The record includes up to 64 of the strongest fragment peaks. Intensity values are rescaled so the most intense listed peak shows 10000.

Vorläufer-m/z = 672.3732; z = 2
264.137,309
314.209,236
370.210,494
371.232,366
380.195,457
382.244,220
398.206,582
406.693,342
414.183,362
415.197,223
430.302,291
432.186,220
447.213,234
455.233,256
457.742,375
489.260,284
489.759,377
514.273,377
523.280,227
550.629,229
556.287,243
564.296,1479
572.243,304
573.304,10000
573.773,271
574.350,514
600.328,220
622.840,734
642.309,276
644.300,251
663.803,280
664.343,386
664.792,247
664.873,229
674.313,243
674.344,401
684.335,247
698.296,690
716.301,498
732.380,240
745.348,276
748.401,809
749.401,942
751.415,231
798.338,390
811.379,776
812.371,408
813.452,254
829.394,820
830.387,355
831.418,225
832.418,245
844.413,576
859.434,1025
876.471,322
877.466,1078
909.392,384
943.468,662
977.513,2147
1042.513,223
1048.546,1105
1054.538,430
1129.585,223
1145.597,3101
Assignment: VVPATQC(pam)GSLIGK (prob. 99%)
Calculated mass: 1342.7279 Da; Mass error: +3.0 ppm; Explained intensity: 56%; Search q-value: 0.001; Protein: Poly(rC)-binding protein 1 (PCBP1, Q15365); Protein positions: 103-115; Organism: Homo sapiens; Order taken from the database: G8-S9, L10-K13
Matched peaks:
264.137,309 (?)
314.209,236 (SLI internal)
370.210,494 (?)
371.232,366 (GSLI internal)
380.195,457 (?)
382.244,220 (?)
398.206,582 (PATQ internal)
406.693,342 (?)
414.183,362 (?)
415.197,223 (?)
430.302,291 (y4)
432.186,220 (?)
447.213,234 (?)
455.233,256 (?)
457.742,375 (?)
489.260,284 (y9^2)
489.759,377 (?)
514.273,377 (?)
523.280,227 (?)
550.629,229 (?)
556.287,243 (?)
564.296,1479 (y11-18^2)
572.243,304 (?)
573.304,10000 (y11^2)
573.773,271 (?)
574.350,514 (y6)
600.328,220 (?)
622.840,734 (y12^2)
642.309,276 (?)
644.300,251 (?)
663.803,280 (?)
664.343,386 (?)
664.792,247 (?)
664.873,229 (?)
674.313,243 (?)
674.344,401 (?)
684.335,247 (?)
698.296,690 (?)
716.301,498 (?)
732.380,240 (?)
745.348,276 (?)
748.401,809 (y7)
749.401,942 (?)
751.415,231 (?)
798.338,390 (?)
811.379,776 (?)
812.371,408 (?)
813.452,254 (?)
829.394,820 (?)
830.387,355 (?)
831.418,225 (?)
832.418,245 (?)
844.413,576 (?)
859.434,1025 (y8-17)
876.471,322 (y8)
877.466,1078 (?)
909.392,384 (?)
943.468,662 (?)
977.513,2147 (y9)
1042.513,223 (?)
1048.546,1105 (y10)
1054.538,430 (?)
1129.585,223 (?)
1145.597,3101 (y11)

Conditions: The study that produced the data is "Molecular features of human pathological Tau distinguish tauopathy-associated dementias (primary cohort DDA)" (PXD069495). Sample organism: Homo sapiens. Sample conditions: material: cerebral cortex; clinical group: Alzheimer disease; extract: sarkosyl-insoluble fraction. The peptides result from digestion with trypsin. Which instrument? timsTOF Pro.